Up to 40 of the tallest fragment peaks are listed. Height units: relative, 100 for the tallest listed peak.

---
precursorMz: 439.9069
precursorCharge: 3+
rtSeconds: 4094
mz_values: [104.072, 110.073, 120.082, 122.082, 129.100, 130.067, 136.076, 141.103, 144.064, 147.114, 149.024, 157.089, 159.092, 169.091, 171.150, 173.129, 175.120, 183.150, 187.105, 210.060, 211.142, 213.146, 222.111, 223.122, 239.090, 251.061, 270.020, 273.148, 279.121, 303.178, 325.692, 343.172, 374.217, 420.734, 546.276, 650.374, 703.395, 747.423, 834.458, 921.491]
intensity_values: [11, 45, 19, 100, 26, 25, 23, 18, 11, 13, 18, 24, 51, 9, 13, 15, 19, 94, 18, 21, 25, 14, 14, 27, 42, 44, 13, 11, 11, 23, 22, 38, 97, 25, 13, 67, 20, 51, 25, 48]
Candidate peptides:
#1 PLWSSPPLHGAR - 0.99
Elemental formula: C61H92N18O15
Mass error: -0.1 ppm
Residues the ladder does not order: P1-L2, P7-H9, G10-A11
Annotation: 175.12 [y1] | 303.18 [y3] | 650.37 [y6] | 325.69 [y6^2+] | 747.42 [y7] | 374.22 [y7^2+] | 834.46 [y8] | 921.49 [y9] | 211.14 [b2] | 183.15 [a2] | 110.07 [imm. H] | 159.09 [imm. W]

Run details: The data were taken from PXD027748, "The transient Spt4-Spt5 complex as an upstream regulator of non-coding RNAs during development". Sampled organism(s): Paramecium tetraurelia. Recorded for this sample: material: whole-cell extract; time: beginning of sexual cycle (meiosis); medium: WGP medium, then starved; extract: anti-FLAG immunoprecipitate. For digestion, trypsin was used. The data come from Q Exactive.